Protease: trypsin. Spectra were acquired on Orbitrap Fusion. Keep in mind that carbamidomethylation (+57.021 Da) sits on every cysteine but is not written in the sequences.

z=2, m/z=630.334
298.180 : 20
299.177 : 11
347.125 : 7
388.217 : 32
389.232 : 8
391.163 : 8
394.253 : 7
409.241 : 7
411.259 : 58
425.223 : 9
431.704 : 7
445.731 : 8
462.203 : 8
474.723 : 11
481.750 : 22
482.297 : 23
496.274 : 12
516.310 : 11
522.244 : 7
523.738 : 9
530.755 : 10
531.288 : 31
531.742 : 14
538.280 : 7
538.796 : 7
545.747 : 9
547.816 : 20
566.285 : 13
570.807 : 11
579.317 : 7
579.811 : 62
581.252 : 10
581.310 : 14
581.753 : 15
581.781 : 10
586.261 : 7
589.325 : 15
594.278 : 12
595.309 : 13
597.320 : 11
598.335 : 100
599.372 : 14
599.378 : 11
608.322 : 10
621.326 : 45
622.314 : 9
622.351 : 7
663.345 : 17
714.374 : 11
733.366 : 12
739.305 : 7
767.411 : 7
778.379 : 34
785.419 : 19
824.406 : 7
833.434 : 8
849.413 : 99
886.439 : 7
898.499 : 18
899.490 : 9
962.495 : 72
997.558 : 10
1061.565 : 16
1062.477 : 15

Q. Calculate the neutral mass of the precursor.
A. 1258.653 Da [(m/z − 1.00728) × 2].

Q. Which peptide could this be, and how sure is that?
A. TPVLADM[Oxidation]KPSGK
Confidence: 99%

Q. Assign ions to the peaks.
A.
b3 298.180
y4 388.217
int(DM[Oxidation]K) 391.163
b4 411.259
int(ADM[Oxidation]K) 462.203
y9^2+ 481.750
b5 482.297
int(PVLAD) 496.274
y5 516.310
y10^2+ 531.288
y11-CH4SO^2+ 547.816
y11-H2O^2+ 570.807
b6-H2O 579.317
y11^2+ 579.811
b6 597.320
prec-CH4SO^2+ 598.335
prec-H2O^2+ 621.326
y6 663.345
y7-CH4SO 714.374
y7 778.379
y8 849.413
y9-CH4SO 898.499
y9 962.495
y10-CH4SO 997.558
y10 1061.565

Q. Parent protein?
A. Dihydroxy-acid dehydratase (ilvD, A0AAC9D341, Flavobacterium anhuiense), residues 301 to 312.

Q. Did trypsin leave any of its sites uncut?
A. No missed cleavages.